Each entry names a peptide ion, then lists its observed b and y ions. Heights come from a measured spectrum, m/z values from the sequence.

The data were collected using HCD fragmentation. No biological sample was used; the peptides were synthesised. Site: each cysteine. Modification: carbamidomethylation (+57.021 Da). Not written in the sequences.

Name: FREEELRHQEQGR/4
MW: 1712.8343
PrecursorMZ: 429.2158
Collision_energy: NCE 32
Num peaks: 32
175.119 18 y(1)
217.113 3 b(3)^2
232.140 48 y(2)
245.124 4 y(4)^2
281.635 3 b(4)^2
304.177 11 b(2)
309.154 3 y(5)^2
341.853 26 y(8)^3
360.199 68 y(3)
366.521 11 b(8)^3
377.683 9 y(6)^2
384.867 2 y(9)^3
409.207 11 b(9)^3
433.219 13 b(3)
452.221 15 b(10)^3
455.734 22 y(7)^2
480.749 100 b(7)^2
489.242 43 y(4)
494.908 2 b(11)^3
512.276 27 y(8)^2
522.929 13 y(12)^3
549.278 70 b(8)^2
562.262 29 b(4)
576.797 10 y(9)^2
613.307 20 b(9)^2
617.300 14 y(5)
677.829 10 b(10)^2
691.305 49 b(5)
705.840 2 y(11)^2
754.359 5 y(6)
804.389 8 b(6)
960.490 14 b(7)

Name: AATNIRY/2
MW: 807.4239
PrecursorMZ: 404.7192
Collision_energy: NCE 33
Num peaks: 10
143.081 33 b(2)
182.081 68 y(1)
244.129 4 b(3)
314.182 2 b(6)^2
338.182 24 y(2)
451.266 32 y(3)
565.309 57 y(4)
627.357 4 b(6)
666.357 100 y(5)
737.394 22 y(6)

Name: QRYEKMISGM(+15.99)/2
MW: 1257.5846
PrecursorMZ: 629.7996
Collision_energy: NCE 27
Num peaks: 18
166.053 100 y(1)
223.075 44 y(2)
285.167 10 b(2)
310.107 61 y(3)
418.708 7 b(6)^2
423.191 17 y(4)
475.250 21 b(7)^2
518.766 13 b(8)^2
547.277 31 b(9)^2
554.231 17 y(5)
577.273 23 b(4)
682.326 10 y(6)
705.368 50 b(5)
836.408 39 b(6)
949.492 80 b(7)
974.432 8 y(8)
1036.524 17 b(8)
1093.546 32 b(9)

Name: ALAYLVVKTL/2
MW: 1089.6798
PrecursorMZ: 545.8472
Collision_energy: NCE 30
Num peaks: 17
132.102 7 y(1)
185.128 100 b(2)
233.150 21 y(2)
256.166 70 b(3)
336.736 4 y(6)^2
361.245 47 y(3)
418.268 4 y(7)^2
419.229 20 b(4)
460.313 32 y(4)
532.313 9 b(5)
559.381 40 y(5)
631.381 10 b(6)
672.465 41 y(6)
730.450 4 b(7)
835.529 24 y(7)
906.566 37 y(8)
959.592 4 b(9)

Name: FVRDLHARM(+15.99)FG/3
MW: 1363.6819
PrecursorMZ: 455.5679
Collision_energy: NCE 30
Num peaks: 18
223.108 5 y(2)
247.144 2 b(2)
259.640 4 b(4)^2
367.674 24 y(6)^2
384.711 19 b(6)^2
403.245 4 b(3)
420.230 3 b(7)^2
424.216 33 y(7)^2
498.280 6 b(8)^2
518.272 100 b(4)
526.244 6 y(4)
559.780 4 y(9)^2
571.798 2 b(9)^2
597.281 38 y(5)
609.314 5 y(10)^2
631.356 27 b(5)
734.340 3 y(6)
768.415 2 b(6)